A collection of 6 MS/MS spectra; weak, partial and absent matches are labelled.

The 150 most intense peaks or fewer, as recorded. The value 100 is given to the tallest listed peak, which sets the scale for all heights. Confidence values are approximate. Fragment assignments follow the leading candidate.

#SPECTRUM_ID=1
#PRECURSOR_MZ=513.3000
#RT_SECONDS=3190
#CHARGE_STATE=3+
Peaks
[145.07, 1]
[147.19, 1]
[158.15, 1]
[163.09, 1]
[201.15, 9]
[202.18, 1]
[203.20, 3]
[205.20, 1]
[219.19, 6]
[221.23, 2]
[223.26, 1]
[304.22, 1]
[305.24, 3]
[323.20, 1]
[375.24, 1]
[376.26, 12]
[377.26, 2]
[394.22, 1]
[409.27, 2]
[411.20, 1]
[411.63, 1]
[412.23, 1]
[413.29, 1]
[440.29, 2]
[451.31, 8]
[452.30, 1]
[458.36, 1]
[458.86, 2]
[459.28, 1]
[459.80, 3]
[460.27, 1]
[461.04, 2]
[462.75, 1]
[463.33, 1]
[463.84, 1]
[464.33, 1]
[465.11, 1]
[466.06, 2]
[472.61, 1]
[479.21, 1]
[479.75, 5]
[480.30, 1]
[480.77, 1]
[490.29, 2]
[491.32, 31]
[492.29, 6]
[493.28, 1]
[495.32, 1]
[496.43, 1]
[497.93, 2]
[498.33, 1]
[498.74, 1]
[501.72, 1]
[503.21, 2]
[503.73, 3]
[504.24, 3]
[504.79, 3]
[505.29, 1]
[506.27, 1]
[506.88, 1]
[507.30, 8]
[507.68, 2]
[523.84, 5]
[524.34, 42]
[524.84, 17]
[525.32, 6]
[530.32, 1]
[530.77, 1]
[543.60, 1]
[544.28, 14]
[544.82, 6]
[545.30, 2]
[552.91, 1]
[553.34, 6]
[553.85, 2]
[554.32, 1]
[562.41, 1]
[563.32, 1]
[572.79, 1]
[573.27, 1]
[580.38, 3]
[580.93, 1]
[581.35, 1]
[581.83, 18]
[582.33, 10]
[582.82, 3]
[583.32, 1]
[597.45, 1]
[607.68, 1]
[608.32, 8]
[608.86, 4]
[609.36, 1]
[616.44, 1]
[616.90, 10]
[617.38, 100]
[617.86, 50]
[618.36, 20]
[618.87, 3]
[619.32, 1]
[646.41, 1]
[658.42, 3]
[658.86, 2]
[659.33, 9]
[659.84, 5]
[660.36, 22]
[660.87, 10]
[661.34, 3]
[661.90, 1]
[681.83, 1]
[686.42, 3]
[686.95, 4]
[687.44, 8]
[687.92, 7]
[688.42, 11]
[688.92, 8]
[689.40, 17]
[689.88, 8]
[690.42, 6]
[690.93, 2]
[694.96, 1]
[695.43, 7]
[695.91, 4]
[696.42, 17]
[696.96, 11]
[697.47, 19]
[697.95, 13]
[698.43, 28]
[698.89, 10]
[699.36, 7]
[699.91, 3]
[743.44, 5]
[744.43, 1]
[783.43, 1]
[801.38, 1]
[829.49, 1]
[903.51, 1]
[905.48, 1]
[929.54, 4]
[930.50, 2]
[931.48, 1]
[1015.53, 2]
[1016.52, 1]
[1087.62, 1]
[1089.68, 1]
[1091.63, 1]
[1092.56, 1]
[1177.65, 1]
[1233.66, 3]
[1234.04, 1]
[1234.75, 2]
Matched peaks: none
Call: not identified

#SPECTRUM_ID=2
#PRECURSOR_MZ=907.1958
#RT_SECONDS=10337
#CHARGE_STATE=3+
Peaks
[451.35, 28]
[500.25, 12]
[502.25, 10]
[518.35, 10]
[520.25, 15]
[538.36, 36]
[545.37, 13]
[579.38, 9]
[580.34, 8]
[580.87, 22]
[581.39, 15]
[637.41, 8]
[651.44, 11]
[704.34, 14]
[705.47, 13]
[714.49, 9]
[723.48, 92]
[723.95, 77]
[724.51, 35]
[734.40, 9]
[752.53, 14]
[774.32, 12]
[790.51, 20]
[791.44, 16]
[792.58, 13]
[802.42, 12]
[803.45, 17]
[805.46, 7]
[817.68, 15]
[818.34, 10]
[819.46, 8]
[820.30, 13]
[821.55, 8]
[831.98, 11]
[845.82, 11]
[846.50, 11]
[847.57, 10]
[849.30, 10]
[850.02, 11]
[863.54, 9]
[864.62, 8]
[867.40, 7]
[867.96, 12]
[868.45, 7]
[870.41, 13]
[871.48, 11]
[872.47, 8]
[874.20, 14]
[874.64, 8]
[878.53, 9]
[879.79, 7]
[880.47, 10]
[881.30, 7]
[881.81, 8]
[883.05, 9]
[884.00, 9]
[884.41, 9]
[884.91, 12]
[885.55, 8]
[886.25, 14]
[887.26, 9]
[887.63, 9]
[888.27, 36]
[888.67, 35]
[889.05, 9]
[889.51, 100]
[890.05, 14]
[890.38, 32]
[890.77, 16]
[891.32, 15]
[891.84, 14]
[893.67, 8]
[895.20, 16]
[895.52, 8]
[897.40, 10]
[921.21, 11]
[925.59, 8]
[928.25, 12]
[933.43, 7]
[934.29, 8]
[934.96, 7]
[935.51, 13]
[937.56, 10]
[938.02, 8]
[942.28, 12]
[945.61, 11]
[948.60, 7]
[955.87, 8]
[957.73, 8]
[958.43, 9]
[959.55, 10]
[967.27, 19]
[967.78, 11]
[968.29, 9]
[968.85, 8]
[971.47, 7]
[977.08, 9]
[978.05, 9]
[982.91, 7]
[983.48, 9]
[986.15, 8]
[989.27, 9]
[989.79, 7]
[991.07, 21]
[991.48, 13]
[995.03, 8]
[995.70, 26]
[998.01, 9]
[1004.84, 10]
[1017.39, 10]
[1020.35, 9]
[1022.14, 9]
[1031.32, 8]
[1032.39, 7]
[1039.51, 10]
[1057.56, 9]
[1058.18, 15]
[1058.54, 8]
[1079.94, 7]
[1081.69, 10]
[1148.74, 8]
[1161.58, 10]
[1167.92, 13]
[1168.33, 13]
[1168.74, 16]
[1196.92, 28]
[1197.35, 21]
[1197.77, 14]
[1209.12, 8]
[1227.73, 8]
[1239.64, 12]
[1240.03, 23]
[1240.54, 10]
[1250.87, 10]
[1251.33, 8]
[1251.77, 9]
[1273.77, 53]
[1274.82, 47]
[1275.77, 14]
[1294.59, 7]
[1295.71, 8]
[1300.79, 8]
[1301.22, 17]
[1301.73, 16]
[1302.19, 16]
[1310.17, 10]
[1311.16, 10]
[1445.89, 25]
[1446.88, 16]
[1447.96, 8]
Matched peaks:
451.35: y1
637.41: b10²⁺
723.48: y10²⁺
734.40: b12²⁺
790.51: b5
887.63: b6
1039.51: y6
1273.77: b10
1274.82: b10 isotope
1445.89: y10
1446.88: y10 isotope
Call: (+304.21)-IGMAIPAMAIPPVIMNTLEK(+304.21) picked at isotope +1
Estimated probability: 35%

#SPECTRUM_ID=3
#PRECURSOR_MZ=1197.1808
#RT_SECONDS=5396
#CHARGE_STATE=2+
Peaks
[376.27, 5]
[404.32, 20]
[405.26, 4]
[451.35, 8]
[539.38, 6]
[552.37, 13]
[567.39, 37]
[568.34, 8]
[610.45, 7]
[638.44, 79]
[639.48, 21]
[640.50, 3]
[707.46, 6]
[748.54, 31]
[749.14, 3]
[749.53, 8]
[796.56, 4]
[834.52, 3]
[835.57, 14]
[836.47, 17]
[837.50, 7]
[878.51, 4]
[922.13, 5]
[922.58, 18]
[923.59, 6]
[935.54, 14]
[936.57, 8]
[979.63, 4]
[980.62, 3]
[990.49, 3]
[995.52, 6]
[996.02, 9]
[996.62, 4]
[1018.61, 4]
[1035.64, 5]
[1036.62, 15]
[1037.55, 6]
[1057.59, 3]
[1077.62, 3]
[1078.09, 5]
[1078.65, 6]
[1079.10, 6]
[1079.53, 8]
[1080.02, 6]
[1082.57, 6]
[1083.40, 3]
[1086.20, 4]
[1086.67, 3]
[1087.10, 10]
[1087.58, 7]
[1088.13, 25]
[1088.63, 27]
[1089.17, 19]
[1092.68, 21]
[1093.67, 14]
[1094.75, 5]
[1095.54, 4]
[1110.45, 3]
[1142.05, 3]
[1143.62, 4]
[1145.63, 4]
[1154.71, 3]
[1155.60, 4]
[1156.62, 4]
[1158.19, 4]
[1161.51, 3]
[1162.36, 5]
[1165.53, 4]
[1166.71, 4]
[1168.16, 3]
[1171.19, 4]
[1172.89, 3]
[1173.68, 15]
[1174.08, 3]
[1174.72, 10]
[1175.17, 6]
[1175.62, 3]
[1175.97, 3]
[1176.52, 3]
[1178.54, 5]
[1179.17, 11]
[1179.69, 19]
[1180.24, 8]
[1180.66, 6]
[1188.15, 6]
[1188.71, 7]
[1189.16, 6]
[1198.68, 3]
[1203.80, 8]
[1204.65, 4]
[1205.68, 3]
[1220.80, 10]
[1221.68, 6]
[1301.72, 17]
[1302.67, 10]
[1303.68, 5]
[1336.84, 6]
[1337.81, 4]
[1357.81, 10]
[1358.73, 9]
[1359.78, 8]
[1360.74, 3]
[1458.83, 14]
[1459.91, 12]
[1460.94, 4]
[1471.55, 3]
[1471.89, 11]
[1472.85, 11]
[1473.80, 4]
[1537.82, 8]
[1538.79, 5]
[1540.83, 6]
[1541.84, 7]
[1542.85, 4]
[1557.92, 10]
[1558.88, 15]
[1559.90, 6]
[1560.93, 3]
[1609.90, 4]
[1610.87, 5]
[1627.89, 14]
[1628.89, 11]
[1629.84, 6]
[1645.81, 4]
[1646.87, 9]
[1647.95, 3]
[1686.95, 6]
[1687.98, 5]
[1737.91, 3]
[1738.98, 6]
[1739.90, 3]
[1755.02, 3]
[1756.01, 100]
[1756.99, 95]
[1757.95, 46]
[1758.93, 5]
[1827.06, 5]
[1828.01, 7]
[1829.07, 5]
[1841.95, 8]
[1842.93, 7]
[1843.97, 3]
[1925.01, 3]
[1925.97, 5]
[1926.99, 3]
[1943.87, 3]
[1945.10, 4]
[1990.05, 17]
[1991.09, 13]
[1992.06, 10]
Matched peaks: none
Call: unidentified

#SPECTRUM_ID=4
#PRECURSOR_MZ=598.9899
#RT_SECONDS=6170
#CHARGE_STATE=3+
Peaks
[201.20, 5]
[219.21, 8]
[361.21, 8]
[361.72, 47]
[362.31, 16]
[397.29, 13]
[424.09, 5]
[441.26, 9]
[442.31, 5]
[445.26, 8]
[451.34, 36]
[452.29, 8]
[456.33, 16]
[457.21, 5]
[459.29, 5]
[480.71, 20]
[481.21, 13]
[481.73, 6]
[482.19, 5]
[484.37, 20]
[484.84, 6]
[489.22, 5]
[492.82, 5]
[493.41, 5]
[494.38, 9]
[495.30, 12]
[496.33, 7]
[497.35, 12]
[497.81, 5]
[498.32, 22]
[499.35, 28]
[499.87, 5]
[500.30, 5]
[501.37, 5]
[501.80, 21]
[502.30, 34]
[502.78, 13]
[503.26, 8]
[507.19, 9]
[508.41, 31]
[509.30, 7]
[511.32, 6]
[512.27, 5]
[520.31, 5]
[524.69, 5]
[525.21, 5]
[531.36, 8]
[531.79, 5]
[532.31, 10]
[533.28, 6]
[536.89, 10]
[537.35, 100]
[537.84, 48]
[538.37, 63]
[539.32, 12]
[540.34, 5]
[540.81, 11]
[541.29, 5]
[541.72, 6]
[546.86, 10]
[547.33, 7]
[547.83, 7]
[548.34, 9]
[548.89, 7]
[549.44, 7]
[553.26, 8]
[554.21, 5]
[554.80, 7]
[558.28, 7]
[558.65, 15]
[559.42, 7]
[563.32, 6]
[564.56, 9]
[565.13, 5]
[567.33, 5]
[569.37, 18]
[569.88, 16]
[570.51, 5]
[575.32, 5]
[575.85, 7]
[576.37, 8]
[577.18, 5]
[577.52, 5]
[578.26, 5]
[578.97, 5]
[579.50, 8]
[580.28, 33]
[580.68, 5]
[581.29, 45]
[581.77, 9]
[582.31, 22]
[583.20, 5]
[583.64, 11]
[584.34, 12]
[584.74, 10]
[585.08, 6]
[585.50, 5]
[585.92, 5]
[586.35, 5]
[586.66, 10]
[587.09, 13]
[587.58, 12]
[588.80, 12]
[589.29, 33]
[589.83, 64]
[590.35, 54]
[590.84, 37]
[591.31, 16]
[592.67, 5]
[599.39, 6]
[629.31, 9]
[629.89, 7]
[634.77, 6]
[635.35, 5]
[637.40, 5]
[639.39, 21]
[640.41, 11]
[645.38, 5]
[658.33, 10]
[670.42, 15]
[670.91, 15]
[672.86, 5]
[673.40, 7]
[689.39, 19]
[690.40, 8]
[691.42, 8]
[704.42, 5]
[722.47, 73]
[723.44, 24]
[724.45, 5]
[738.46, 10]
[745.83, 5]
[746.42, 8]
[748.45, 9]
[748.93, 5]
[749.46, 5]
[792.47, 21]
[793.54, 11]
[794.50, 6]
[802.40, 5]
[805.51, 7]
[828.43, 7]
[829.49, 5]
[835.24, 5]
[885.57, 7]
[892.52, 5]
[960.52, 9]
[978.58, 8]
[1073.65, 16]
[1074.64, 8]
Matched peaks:
451.34: y1
452.29: y1 isotope
456.33: b5
457.21: b5 isotope
484.37: y7²⁺
540.81: y8²⁺
569.37: y9²⁺
629.31: b14²⁺
637.40: y3
658.33: b7
670.42: y11²⁺
748.45: y13²⁺
828.43: b9
829.49: b9 isotope
Call: ADIGVAMGIAGSDVSK(+304.21)
Estimated probability: 90%
Mods: an iTRAQ 8-plex tag on K16; Cleavages seen: 8 of 15

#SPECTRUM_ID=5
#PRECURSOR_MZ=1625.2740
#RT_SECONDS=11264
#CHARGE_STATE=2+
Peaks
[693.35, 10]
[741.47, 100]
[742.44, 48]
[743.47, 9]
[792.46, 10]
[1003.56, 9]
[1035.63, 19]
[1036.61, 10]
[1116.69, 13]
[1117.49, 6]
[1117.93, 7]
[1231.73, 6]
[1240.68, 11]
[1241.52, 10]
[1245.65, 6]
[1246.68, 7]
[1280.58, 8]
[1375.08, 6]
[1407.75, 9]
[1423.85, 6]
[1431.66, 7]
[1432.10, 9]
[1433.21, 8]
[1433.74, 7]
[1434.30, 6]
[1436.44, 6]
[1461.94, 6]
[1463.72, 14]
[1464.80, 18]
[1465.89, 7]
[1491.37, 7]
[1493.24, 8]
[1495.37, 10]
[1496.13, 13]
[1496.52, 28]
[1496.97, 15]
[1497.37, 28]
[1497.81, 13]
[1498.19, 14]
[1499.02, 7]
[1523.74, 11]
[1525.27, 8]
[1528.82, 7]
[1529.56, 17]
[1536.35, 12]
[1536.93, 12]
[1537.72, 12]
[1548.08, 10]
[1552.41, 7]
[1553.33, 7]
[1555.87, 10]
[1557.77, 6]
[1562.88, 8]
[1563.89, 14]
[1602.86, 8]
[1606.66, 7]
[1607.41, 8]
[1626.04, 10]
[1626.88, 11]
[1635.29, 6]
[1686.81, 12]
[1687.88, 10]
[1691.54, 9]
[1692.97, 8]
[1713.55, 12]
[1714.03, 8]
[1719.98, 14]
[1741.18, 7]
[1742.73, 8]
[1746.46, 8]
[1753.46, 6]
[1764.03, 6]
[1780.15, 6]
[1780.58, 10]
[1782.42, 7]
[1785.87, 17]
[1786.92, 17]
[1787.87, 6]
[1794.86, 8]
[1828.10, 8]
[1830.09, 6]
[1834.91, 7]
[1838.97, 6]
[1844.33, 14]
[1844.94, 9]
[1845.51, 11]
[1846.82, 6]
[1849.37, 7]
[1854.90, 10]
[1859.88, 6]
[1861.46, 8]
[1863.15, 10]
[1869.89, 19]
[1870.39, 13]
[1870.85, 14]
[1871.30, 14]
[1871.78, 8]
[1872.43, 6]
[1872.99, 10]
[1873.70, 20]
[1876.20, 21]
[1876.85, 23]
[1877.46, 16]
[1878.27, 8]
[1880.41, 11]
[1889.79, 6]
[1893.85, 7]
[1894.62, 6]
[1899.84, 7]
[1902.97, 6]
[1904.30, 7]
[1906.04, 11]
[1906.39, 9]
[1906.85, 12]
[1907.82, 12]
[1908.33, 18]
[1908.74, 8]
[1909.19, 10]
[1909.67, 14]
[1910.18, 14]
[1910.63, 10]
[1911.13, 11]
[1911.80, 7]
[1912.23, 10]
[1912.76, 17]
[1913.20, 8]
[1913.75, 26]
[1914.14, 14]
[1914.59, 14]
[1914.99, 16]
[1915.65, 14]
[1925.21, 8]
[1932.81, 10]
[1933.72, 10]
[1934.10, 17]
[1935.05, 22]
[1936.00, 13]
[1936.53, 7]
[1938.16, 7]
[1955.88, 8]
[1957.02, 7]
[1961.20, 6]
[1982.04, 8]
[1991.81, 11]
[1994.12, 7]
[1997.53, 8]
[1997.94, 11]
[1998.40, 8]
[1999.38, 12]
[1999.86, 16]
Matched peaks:
693.35: b4
741.47: y6
742.44: y6 isotope
792.46: b5
1003.56: y8
1035.63: b8
1036.61: b8 isotope
1116.69: y9
1245.65: y10
1463.72: y12
1557.77: b12
1562.88: y13
1686.81: b13
1687.88: b13 isotope
1785.87: b14
1786.92: b14 isotope
1854.90: y15
1932.81: b15
1933.72: b15 isotope
1955.88: y16
1957.02: y16 isotope
Call: (+304.21)-TVGMVAGDEETYEVFAELFDPVIQER picked at isotope +1
Estimated probability: 80%

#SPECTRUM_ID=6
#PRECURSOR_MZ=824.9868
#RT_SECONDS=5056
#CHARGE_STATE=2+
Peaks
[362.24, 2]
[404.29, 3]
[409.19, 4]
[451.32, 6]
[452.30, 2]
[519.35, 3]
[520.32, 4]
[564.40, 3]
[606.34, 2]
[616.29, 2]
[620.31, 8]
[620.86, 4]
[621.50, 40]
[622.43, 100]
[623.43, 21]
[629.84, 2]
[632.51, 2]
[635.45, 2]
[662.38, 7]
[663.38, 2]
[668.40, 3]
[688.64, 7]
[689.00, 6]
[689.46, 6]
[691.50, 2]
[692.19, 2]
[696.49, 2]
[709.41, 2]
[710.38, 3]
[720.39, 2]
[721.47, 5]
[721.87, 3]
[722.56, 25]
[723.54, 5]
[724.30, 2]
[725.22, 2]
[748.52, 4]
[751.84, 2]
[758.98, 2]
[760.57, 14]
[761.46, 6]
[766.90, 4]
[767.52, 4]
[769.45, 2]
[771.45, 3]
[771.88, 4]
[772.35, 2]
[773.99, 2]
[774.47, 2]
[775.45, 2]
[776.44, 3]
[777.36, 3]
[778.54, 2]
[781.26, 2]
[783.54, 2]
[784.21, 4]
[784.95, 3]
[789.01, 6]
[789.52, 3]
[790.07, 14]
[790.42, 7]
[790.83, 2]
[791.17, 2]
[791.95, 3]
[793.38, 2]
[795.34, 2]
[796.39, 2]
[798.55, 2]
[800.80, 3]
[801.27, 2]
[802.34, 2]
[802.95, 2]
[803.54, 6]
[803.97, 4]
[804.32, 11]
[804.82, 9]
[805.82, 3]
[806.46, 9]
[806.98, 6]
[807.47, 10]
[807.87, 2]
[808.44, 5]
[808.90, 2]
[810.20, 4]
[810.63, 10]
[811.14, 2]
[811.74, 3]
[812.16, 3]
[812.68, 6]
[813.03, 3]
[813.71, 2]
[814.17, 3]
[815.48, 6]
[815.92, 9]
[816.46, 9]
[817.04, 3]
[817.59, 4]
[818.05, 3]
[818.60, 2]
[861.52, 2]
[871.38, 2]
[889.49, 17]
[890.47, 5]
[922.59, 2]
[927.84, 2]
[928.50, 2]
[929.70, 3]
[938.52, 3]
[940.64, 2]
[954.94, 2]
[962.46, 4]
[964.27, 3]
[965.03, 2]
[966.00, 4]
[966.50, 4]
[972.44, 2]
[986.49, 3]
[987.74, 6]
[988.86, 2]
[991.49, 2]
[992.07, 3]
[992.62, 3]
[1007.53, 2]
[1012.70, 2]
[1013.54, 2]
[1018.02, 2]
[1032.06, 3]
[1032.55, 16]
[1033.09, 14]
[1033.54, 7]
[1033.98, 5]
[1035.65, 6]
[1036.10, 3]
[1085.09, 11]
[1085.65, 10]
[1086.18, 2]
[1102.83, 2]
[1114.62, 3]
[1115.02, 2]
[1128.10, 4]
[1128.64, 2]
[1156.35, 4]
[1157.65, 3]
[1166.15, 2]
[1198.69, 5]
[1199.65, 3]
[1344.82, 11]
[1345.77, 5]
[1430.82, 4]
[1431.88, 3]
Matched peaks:
451.32: y1
452.30: y1 isotope
519.35: a3
564.40: y2
662.38: b4
760.57: y4
761.46: y4 isotope
776.44: b5
815.92: precursor-H2O²⁺
889.49: b6
890.47: b6 isotope
986.49: b7
987.74: y6
988.86: y6 isotope
1085.65: b8
1198.69: b9
1199.65: b9 isotope
Call: (+304.21)-GGQDNIPVLK(+304.21)
Estimated probability: 60%

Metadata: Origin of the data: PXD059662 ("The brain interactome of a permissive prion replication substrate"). Biological source: Mus musculus. Transcardiac 2% formaldehyde perfusion crosslinking; brain lysate immunoprecipitation with anti-PrP Fab (HuM-D18) beads; acid elution, TCEP reduction, 4-vinylpyridine alkylation, trypsin digestion, iTRAQ 8-plex labelling, C18 cleanup; LC-MS/MS on Orbitrap Fusion. Sample conditions: material: brain; treatment: in vivo formaldehyde crosslinking (transcardiac perfusion); extract: anti-PrP immunoprecipitation eluate (HuM-D18 Fab), tryptic peptides. The proteins had been digested by trypsin. For these measurements the instrument was Orbitrap Fusion and fragmentation was done by CID. Expect fragment mass errors of up to 0.5 m/z.